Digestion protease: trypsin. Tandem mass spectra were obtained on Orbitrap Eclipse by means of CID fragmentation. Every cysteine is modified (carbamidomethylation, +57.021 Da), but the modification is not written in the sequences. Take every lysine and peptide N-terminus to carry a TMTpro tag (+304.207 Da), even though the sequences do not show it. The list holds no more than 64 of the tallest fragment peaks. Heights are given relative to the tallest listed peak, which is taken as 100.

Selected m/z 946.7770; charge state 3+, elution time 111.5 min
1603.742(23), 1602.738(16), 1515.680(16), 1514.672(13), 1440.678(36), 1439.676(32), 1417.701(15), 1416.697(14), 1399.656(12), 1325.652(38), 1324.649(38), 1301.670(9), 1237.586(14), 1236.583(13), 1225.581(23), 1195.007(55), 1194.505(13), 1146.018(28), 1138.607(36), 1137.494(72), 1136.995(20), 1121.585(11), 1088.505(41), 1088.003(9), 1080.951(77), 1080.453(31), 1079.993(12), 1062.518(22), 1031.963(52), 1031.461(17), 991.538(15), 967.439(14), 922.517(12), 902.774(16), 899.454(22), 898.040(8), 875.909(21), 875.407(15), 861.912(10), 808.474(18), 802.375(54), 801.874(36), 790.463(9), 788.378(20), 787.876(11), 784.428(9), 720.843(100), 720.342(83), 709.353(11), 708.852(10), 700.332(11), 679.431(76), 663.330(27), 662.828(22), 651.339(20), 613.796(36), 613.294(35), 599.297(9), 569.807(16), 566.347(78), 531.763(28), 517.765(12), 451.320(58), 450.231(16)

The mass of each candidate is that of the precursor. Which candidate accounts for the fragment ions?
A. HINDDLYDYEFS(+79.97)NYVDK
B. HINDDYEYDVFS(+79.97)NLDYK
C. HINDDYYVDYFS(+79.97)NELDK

Answer: C (HINDDYYVDYFS(+79.97)NELDK). Looking at matched b and y ions, we get 7 for A, 7 for B and 26 for C.

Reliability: 0.99
Ion assignments: 451.320 -> y1+, 566.347 -> y2+, 679.431 -> y3+, 808.474 -> y4+, 922.517 -> y5+, 1236.583 -> y7+, 1399.656 -> y8+, 700.332 -> y8++, 1514.672 -> y9+, 784.428 -> b4+, 899.454 -> b5+, 450.231 -> b5++, 1062.518 -> b6+, 531.763 -> b6++, 1225.581 -> b7+, 613.294 -> b7++, 1324.649 -> b8+, 662.828 -> b8++, 1439.676 -> b9+, 720.342 -> b9++, 1602.738 -> b10+, 801.874 -> b10++, 875.407 -> b11++, 1080.453 -> b14++, 1136.995 -> b15++, 1194.505 -> b16++, 790.463 -> y4-H2O+, 991.538 -> y6-H3PO4+, 1138.607 -> y7-H3PO4+, 569.807 -> y7-H3PO4++, 1301.670 -> y8-H3PO4+, 651.339 -> y8-H3PO4++, 1416.697 -> y9-H3PO4+, 708.852 -> y9-H3PO4++, 1031.461 -> b14-H3PO4++, 1088.003 -> b15-H3PO4++, 613.796 -> b7++ isotope, 663.330 -> b8++ isotope, 709.353 -> y9-H3PO4++ isotope, 720.843 -> b9++ isotope, 802.375 -> b10++ isotope, 875.909 -> b11++ isotope, 1080.951 -> b14++ isotope, 1237.586 -> y7+ isotope, 1325.652 -> b8+ isotope, 1417.701 -> y9-H3PO4+ isotope, 1440.678 -> b9+ isotope, 1515.680 -> y9+ isotope, 1603.742 -> b10+ isotope